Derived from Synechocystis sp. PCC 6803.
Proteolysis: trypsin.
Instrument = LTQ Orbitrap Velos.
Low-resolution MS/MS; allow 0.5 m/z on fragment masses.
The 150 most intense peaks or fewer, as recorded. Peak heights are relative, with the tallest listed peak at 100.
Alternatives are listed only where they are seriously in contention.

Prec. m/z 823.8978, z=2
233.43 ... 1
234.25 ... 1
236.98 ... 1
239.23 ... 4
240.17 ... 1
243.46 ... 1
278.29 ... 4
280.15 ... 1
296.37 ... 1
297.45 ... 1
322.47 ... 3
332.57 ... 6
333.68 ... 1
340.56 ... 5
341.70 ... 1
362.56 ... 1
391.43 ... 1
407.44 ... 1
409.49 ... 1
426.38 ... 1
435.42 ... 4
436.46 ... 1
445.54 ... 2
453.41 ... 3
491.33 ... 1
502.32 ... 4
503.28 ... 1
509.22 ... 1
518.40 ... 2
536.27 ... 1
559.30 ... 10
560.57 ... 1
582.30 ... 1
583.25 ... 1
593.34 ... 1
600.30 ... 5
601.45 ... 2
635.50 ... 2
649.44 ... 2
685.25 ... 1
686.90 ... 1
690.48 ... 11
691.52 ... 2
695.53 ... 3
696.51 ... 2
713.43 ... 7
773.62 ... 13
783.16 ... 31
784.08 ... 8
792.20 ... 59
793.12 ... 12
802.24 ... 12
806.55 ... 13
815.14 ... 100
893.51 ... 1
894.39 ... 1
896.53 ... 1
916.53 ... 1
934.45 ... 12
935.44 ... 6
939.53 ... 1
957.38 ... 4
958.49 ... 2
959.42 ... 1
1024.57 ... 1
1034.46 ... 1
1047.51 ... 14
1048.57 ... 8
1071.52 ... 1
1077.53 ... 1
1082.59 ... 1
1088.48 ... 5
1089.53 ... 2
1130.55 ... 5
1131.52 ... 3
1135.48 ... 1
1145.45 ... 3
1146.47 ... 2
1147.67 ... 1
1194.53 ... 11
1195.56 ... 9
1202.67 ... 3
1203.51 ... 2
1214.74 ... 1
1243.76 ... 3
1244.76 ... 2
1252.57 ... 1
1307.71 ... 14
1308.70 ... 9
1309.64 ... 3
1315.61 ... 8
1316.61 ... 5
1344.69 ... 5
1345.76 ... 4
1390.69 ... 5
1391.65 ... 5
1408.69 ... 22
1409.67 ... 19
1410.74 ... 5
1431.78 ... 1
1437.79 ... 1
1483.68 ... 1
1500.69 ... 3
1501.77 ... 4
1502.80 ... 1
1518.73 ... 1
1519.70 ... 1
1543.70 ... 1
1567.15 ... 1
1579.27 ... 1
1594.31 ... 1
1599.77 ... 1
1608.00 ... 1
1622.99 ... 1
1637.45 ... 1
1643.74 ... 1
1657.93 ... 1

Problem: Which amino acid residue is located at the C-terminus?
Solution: Lysine, written K.

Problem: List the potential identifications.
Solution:
1. THTLM[Oxidation]LDEMGGIGQK (confidence 99%)

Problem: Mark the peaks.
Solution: prec-H2O++ 815.14, y13 1408.69, y13 13C 1409.67, y12 1307.71, y10 1047.51, y14++ 773.62, y9 934.45, y11 1194.53, y7 690.48, y6 559.30, y12 13C 1308.70, y11 13C 1195.56, y10 13C 1048.57, b12 1315.61, b6 713.43, y9 13C 935.44, b9 1088.48, y13-H2O 1390.69, a13 1344.69, b5 600.30, b12 13C 1316.61, b2 239.23, b8 957.38, y5 502.32, b4 453.41, b14 1500.69, b10 1145.45, b11 1202.67, b8 13C 958.49, y7 13C 691.52, b10 13C 1146.47, b9 13C 1089.53, b11 13C 1203.51, b5 13C 601.45, y5 13C 503.28

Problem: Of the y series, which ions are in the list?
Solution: y5, y6, y7, y9, y10, y11, y12, y13 and y14.

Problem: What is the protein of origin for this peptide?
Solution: NAD(P)H-quinone oxidoreductase chain 4-1 (ndhD1, P32421), residues 355 to 369.

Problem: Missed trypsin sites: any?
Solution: No missed sites.